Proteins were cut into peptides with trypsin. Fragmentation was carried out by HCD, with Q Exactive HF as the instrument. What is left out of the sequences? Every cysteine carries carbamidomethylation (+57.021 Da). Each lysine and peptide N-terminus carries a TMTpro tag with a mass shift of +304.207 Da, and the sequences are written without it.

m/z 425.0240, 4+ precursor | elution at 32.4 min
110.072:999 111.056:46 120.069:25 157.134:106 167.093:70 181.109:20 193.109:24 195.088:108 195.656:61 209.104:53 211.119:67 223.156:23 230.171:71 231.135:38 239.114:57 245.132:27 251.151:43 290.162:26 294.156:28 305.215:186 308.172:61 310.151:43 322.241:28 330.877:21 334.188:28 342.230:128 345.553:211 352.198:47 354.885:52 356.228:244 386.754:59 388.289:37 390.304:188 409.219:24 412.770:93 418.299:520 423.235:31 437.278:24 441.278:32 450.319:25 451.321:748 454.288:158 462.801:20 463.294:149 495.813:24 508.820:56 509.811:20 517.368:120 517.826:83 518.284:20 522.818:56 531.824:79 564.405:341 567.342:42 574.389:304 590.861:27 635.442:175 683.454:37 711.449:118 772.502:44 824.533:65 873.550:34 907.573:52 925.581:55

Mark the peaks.
451.32  y1
564.41  y2
635.44  y3
772.50  y4
386.75  y4++
873.55  y5
437.28  y5++
590.86  y8++
418.30  b1
517.37  b2
574.39  b3
711.45  b4
356.23  b4++
824.53  b5
412.77  b5++
925.58  b6
463.29  b6++
531.82  b7++
354.89  b7+++
567.34  b8++
907.57  b6-H2O
454.29  b6-H2O++
522.82  b7-H2O++
390.30  a1
683.45  a4
167.09  int. GH-CO
181.11  int. HA-CO
195.09  int. GH
209.10  int. HA
211.12  int. TH-CO
223.16  int. HL-CO
239.11  int. TH
251.15  int. HL
294.16  int. VGH
308.17  int. GHL
310.15  int. THA
334.19  int. HLT-H2O
352.20  int. HLT
409.22  int. GHLT
423.24  int. LTHA
110.07  Imm-H
305.22  tag ion

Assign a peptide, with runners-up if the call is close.
  IVGHLTHALK, probability 0.99